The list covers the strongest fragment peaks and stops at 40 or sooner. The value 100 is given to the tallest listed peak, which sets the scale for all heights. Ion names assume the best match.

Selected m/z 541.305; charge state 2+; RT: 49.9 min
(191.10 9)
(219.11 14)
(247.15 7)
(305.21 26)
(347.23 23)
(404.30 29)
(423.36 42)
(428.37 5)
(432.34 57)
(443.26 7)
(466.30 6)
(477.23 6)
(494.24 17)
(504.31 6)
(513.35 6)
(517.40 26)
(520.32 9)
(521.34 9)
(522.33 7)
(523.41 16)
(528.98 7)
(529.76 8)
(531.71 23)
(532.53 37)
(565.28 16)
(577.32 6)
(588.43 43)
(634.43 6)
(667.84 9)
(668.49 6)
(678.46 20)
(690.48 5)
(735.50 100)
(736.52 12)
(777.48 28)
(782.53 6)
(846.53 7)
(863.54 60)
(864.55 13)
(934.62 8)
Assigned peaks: 305.21 (y3 +SAK), 404.30 (y4 +V), 517.40 (y5 +I), 588.43 (y6 +A), 735.50 (y7 +F), 863.54 (y8 +Q), 432.34 (y8^2+), 934.62 (y9 +A), 219.11 (b2 +FA), 347.23 (b3 +Q), 494.24 (b4 +F), 565.28 (b5 +A), 678.46 (b6 +I), 777.48 (b7 +V), 864.55 (b8 +S), 423.36 (y8-18^2+), 477.23 (b4-17), 191.10 (a2), 466.30 (a4), 532.53 (prec-18^2+), 736.52 (y7 isotope)
Plausible peptides:
1. FAQFAIVSAK | 0.99
PTMs: none
Chemical formula: C52H80N12O13
Explained intensity: 79%
Bond coverage: 8 of 9
From protein: 3-oxoacyl-[acyl-carrier-protein] synthase 2 (fabF, Q18B43)
Protein's organism: Clostridioides difficile
Neutral mass: 1080.595 Da

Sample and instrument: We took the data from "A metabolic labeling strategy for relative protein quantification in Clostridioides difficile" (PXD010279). Source species: Clostridioides difficile 630. The sample: strain: 630Δerm; material: cells; extract: cytosolic protein fraction; medium: brain heart infusion (BHI) complex medium; time: late exponential phase; internal standard: 15N-labelled cells grown on 15N-CDCM. Digestion of the proteins employed trypsin. Acquired on LTQ Orbitrap Velos with CID. Fragments were measured at unit resolution, so match them within 0.5 m/z.